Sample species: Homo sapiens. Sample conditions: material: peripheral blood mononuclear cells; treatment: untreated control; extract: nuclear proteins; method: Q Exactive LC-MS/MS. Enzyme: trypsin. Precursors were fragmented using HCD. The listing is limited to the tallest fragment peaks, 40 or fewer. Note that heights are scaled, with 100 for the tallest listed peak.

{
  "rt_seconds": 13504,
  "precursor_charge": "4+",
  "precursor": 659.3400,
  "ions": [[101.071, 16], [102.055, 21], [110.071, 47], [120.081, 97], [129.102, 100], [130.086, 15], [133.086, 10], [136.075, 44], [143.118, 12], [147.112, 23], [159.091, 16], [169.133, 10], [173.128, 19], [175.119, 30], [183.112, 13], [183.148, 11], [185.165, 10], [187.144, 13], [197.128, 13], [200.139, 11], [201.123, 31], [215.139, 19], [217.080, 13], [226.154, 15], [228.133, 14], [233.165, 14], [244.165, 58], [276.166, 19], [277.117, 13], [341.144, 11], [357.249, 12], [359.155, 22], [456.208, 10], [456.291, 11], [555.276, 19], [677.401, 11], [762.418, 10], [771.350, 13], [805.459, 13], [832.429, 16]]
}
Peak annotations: 147.11 is y1+, 244.17 is y2+, 357.25 is y3+, 359.16 is b3+, 456.21 is b4+, 555.28 is b5+, 771.35 is b7+, 129.10 is y1-H2O+, 130.09 is y1-NH3+, 226.15 is y2-H2O+, 341.14 is b3-H2O+, 102.06 is Imm-E, 120.08 is Imm-F, 136.08 is Imm-Y
Proposed peptide: KDDPVTN[Deamidated]LNNAFEVAEKYLDIPK, 0.80